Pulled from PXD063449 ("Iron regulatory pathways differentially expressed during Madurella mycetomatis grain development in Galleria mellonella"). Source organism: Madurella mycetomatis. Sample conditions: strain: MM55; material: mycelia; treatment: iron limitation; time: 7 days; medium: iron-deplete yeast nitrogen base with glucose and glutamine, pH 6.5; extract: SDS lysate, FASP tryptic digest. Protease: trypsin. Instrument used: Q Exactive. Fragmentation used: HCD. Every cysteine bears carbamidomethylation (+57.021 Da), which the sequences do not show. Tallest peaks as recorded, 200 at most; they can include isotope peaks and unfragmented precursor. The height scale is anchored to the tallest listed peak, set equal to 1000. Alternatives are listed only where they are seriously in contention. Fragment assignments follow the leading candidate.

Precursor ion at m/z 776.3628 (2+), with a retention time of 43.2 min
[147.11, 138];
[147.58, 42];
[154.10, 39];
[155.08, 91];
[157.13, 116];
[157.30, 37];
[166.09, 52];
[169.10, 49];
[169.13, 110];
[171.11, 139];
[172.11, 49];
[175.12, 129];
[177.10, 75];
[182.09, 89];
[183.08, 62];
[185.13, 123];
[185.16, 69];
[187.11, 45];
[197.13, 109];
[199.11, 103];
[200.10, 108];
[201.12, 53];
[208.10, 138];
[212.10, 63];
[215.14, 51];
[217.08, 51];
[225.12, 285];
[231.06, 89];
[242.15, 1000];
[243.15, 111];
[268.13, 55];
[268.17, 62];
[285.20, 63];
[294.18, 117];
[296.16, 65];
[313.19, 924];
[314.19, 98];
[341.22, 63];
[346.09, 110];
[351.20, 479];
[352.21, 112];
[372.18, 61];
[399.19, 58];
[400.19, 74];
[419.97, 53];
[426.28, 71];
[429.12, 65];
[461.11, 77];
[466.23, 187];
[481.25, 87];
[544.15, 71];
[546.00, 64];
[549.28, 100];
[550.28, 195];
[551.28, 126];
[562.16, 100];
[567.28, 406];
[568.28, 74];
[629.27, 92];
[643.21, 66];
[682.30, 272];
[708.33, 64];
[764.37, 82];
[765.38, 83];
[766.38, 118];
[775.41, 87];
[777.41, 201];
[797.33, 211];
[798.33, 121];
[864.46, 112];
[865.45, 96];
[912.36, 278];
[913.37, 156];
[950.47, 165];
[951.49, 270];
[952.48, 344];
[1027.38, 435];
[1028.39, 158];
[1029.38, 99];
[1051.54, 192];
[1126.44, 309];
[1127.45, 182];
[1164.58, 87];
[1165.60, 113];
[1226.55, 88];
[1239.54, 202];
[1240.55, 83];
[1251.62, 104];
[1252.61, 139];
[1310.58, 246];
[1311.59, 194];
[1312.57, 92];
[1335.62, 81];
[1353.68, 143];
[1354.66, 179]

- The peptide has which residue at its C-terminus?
  Residue: lysine (K).

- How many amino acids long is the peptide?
  It contains 14 residues.

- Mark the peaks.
  y_1 +K 147.11
y_2 +F 294.18
y_3 +G 351.20
y_4 +D 466.23
y_5 +T 567.28
y_6 +D 682.30
y_7 +D 797.33
y_8 +D 912.36
y_9 +D 1027.38
y_10 +V 1126.44
y_11 +L 1239.54
y_12 +A 1310.58
b_2 +IQ 242.15
b_3 +A 313.19
b_2-NH3 225.12
b_3-NH3 296.16
a_3 285.20
internal AL-CO 157.13
internal QA-CO 172.11
internal AL 185.13
internal QA 200.10
internal DT 217.08
internal DD 231.06
internal DDD 346.09
internal DDDD 461.11
b_2 iso1 243.15
b_3 iso1 314.19
y_3 iso1 352.21
y_5 iso1 568.28
y_7 iso1 798.33
y_8 iso1 913.37
y_9 iso1 1028.39
y_10 iso1 1127.45
y_11 iso1 1240.55
y_12 iso1 1311.59

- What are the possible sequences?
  {"IQALVDDDDTDGFK": "99%"}

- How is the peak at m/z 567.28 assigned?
  m/z: 567.28 | Ion: y_5 | Description: the last 5 residues (TDGFK), charge 1+

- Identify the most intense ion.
  m/z 242.15 = b_2; the first 2 residues (IQ), charge 1+.

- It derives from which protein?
  mRNA transport regulator MTR10 (MMYC01_201537, A0A175WEN9), residues 372 to 385.

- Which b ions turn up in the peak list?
  b2 and b3.